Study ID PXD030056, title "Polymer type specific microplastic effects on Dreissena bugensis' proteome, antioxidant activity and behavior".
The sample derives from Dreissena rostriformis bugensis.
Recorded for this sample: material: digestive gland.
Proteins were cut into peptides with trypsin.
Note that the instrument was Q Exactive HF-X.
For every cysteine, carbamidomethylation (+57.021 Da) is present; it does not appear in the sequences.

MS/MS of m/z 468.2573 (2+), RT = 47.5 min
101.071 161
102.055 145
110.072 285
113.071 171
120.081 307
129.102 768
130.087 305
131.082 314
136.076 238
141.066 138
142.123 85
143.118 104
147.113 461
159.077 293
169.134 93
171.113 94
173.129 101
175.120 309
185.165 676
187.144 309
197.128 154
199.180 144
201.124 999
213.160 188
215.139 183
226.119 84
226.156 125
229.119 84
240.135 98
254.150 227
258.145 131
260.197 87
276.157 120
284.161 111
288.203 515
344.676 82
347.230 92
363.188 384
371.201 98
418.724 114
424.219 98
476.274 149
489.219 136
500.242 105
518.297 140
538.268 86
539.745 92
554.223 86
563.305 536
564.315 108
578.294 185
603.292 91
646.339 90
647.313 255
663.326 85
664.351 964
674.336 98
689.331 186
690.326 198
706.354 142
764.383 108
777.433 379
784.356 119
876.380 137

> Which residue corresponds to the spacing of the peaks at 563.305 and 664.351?
The residue mass of threonine (T) is 101.048, which matches the gap of 101.046.

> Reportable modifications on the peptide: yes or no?
No reportable modification.

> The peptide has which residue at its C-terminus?
Lysine, K.

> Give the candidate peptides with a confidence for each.
GTLTSLSEK - 99%

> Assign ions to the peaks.
Imm-E (102.055); y1-18 (129.102); y1-17 (130.087); a2 (131.082); b2-18 (141.066); y1 (147.113); b2 (159.077); b3-18 (254.150); y2-18 (258.145); y2 (276.157); y3 (363.188); y4 (476.274); y5 (563.305); y6-18 (646.339); y6 (664.351); y7 (777.433)

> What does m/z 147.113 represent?
Peak at m/z 147.113, assigned y1: the last residue (K), charge 1+.